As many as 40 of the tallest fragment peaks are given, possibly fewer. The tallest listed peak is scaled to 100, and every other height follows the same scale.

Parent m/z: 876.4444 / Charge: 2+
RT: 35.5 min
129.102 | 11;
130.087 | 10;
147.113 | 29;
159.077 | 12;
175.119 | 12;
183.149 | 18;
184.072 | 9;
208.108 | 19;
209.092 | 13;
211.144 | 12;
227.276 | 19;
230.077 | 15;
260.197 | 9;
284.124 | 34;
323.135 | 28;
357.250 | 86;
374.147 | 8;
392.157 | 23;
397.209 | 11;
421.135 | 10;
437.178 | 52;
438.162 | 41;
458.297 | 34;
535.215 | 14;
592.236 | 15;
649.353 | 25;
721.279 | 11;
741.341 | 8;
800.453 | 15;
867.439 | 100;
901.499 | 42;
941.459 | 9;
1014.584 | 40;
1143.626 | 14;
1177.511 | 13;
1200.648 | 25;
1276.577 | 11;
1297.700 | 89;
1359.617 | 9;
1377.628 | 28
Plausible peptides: {"QPNDPGEITNEVTPIK": "60%", "QPNDPGELTNEVTPIK": "40%"}
Precursor neutral mass: 1750.874 Da
Ions assigned under the best match: 147.113 (y1); 260.197 (y2); 357.250 (y3); 458.297 (y4); 800.453 (y7); 901.499 (y8); 1014.584 (y9); 1143.626 (y10); 1200.648 (y11); 1297.700 (y12); 649.353 (y12²⁺); 129.102 (y1-H2O); 130.087 (y1-NH3); 208.108 (b2-H2O); 209.092 (b2-NH3); 323.135 (b3-NH3); 437.178 (b4-H2O); 438.162 (b4-NH3); 535.215 (b5-NH3); 592.236 (b6-NH3); 721.279 (b7-NH3); 1177.511 (b11-H2O); 1276.577 (b12-H2O); 1377.628 (b13-H2O); 867.439 (precursor-H2O²⁺); 183.149 (internal-PI-CO); 211.144 (internal-PI); 230.077 (internal-ND); 284.124 (internal-PGE); 397.209 (internal-PGEI)

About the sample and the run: For digestion, trypsin was used. Peptides were fragmented with HCD.